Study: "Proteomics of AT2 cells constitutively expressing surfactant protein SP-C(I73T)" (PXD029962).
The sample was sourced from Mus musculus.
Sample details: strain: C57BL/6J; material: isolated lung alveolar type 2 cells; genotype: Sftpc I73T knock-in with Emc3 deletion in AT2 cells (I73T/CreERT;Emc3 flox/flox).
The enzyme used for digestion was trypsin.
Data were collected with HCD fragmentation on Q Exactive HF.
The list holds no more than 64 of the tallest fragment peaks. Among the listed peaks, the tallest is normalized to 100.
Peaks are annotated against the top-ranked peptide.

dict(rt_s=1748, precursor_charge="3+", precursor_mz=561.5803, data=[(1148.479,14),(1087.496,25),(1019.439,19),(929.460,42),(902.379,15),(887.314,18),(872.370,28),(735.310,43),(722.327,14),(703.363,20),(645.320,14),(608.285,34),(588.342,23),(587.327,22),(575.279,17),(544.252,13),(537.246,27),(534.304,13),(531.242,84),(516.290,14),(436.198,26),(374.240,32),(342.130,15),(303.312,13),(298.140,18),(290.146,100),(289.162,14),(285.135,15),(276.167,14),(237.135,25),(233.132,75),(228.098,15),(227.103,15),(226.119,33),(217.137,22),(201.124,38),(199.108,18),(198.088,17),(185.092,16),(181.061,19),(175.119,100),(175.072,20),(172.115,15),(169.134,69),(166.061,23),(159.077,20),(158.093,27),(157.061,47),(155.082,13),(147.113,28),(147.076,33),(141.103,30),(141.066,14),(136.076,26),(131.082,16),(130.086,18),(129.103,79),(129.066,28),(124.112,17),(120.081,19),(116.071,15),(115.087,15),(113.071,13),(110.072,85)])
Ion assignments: 175.119 (y1), 290.146 (y2), 575.279 (y5), 735.310 (y6), 872.370 (y7), 1019.439 (y8), 1148.479 (y9), 175.072 (b2), 158.093 (y1-NH3), 157.061 (b2-H2O), 228.098 (b3-H2O), 147.076 (a2), 110.072 (H immonium), 120.081 (F immonium)
First choice: SSASTTEFHC[Carbamidomethyl]VADDR 0.90
Mods: carbamidomethylation on C10
Molecular formula: C67H103N21O28S
Mass error: +11.2 ppm
Bonds covered: 8 of 14
Protein match: Adenomatous polyposis coli protein (Apc, Q61315)
Position in protein: 903-917
Species: Mus musculus
Observed mass: 1681.719 Da